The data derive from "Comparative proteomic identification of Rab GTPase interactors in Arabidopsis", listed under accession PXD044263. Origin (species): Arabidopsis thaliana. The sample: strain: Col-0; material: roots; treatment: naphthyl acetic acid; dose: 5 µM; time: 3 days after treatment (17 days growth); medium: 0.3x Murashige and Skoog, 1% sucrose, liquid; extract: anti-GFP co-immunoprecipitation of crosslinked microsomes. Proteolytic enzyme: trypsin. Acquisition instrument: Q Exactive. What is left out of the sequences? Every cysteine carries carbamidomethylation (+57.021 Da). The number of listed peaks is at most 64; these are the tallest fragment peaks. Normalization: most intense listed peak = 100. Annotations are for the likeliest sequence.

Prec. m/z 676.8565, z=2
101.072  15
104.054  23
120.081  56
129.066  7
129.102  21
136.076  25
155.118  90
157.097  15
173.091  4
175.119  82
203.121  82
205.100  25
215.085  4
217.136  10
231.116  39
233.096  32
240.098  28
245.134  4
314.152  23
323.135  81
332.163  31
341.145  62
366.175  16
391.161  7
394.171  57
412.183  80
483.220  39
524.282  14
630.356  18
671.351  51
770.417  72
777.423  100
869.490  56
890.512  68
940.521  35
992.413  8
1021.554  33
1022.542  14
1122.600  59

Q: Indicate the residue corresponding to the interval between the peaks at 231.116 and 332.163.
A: With a residue mass of 101.048, threonine (T) matches the gap of 101.047.

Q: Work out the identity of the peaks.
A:
mz,ion
777.42,y6
175.12,y1
203.12,a2
890.51,y7
1122.60,y9
120.08,Imm-F
231.12,b2
1021.55,y8
233.10,internal MT
332.16,b3
205.10,internal MT-CO
104.05,Imm-M
314.15,b3-H2O
630.36,y5
217.14,internal MI-CO
391.16,internal FNE
245.13,internal MI
215.09,internal MT-H2O

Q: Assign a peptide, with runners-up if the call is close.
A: {"VMTMIFNEVLR": "confident, 99%"}